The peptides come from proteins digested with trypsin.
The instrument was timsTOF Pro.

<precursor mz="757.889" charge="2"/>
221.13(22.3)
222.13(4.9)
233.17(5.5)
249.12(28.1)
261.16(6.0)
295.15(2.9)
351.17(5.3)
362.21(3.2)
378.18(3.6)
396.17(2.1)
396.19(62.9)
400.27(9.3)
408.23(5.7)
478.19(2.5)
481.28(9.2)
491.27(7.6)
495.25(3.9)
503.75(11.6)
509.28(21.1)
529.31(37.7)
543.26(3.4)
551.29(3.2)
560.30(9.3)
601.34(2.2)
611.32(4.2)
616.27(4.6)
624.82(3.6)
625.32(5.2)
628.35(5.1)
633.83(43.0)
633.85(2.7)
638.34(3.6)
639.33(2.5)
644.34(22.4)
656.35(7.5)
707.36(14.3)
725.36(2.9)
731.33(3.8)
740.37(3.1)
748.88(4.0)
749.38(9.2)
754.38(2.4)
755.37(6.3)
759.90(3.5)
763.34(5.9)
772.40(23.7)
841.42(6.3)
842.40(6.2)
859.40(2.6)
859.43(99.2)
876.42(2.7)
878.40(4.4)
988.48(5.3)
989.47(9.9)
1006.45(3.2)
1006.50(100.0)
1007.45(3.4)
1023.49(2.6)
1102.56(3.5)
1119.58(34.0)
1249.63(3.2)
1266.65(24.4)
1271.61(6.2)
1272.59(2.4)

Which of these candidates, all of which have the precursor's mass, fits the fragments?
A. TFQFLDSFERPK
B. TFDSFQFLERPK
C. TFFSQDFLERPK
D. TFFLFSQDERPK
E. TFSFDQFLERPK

(D)

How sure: 99%
Fragment assignments: 400.27 y3 +RPK, 529.31 y4 +E, 644.34 y5 +D, 772.40 y6 +Q, 859.43 y7 +S, 1006.50 y8 +F, 503.75 y8^2, 1119.58 y9 +L, 560.30 y9^2, 1266.65 y10 +F, 633.83 y10^2, 707.36 y11^2 +F, 249.12 b2 +TF, 396.19 b3 +F, 509.28 b4 +L, 656.35 b5 +F, 1271.61 b10, 754.38 y6-18, 755.37 y6-17, 841.42 y7-18, 842.40 y7-17, 988.48 y8-18, 989.47 y8-17, 1102.56 y9-17, 551.29 y9-18^2, 1249.63 y10-17, 624.82 y10-18^2, 625.32 y10-17^2, 378.18 b3-18, 491.27 b4-18, 638.34 b5-18, 725.36 b6-18, 221.13 a2, 481.28 a4, 628.35 a5, 748.88 p-18^2, 749.38 p-17^2, 233.17 internal FL-28, 261.16 internal FL, 295.15 internal FF, 408.23 internal FFL, 478.19 internal FSQD